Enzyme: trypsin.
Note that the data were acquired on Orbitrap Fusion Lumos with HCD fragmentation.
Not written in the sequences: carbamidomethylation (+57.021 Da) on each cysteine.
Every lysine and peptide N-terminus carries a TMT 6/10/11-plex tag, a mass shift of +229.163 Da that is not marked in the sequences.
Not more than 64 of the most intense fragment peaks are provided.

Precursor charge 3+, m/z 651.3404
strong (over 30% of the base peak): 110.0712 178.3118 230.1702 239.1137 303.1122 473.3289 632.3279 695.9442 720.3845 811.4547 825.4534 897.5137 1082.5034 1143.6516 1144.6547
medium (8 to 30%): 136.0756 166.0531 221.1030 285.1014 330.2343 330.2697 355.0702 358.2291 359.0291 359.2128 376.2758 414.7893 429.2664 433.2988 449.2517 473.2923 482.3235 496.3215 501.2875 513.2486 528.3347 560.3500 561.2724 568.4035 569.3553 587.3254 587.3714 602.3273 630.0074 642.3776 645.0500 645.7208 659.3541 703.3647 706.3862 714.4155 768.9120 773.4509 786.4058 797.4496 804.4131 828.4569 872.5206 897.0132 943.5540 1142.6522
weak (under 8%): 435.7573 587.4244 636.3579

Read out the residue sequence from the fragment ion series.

Neutral mass 1950.999 Da (precursor m/z 651.3404, 3+).

y-ion ladder, read starting at the C-terminus, from H2O plus a proton (19.018):
y1 166.0531: +147.0353 = M(+15.99)
y2 303.1122: +137.0591 = H
y4 513.2486: +210.1364 = maybe L/I + P; order not shown
Gap from the last y ion to MH+: 1438.76 = an open gap

Starting from a proton (1.007), the b series reads from the N-terminus:
b1 359.2128: +358.2055 = E with the terminal +229.16
b3 501.2875: +142.0747 = tentatively A + A
b4 632.3279: +131.0404 = M
b5 703.3647: +71.0368 = A
b6 804.4131: +101.0484 = T
b8 1082.5034: +278.0903 = maybe D + Y, or F + M, or M + M(+15.99); order not shown

The complement of y 513.2486 lies 357.26 from b 1082.5034: K(+229.16)

These singly charged ions give only part of the sequence: E{142.0747}MAT{278.0903}K{210.1364}HM[Oxidation].

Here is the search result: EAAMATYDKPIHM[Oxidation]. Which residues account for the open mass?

142.0747 Da is AA, whose residues add up to 142.074.
278.0903 Da is YD, whose residues add up to 278.090.
210.1364 Da is PI, whose residues add up to 210.137.
Calculated mass 1950.995 Da; observed 1950.999 Da.

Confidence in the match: 0.99
Peak identities: 110.0712 imm(H); 136.0756 imm(Y); 166.0531 y1; 230.1702 cleaved tag; 239.1137 y2-CH4SO; 285.1014 y2-H2O; 303.1122 y2; 359.2128 b1; 435.7573 y5++; 449.2517 y4-CH4SO; 473.2923 a3; 501.2875 b3; 513.2486 y4; 568.4035 internal-KPI; 630.0074 parent-CH4SO+++; 632.3279 b4; 636.3579 internal-YDK; 703.3647 b5; 720.3845 b9++; 768.9120 b10++; 786.4058 b6-H2O; 804.4131 b6; 825.4534 b11++; 1082.5034 b8